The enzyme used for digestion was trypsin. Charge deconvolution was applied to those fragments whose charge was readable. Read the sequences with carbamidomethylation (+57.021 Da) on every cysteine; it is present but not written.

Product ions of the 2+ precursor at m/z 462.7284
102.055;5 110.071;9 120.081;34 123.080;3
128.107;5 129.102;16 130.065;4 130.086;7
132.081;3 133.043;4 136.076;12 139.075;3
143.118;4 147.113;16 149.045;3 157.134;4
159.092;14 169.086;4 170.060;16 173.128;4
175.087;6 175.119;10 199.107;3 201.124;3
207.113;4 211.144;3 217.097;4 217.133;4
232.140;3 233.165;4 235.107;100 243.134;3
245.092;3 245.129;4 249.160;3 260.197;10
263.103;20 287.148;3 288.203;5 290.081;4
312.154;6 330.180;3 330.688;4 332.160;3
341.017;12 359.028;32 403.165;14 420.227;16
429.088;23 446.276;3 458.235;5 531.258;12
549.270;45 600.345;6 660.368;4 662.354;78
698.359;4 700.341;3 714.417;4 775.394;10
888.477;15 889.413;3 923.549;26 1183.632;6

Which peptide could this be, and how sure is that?
1. DFIECLK, probability 0.99

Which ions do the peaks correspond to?
imm. E 102.055
imm. F 120.081
y1-H2O 129.102
y1-NH3 130.086
imm. C(cam) 133.043
y1 147.113
a2 235.107
IE internal 243.134
b2-H2O 245.092
y2 260.197
b2 263.103
EC internal 290.081
IEC internal 403.165
y3 420.227
y4-H2O 531.258
y4 549.270
y5 662.354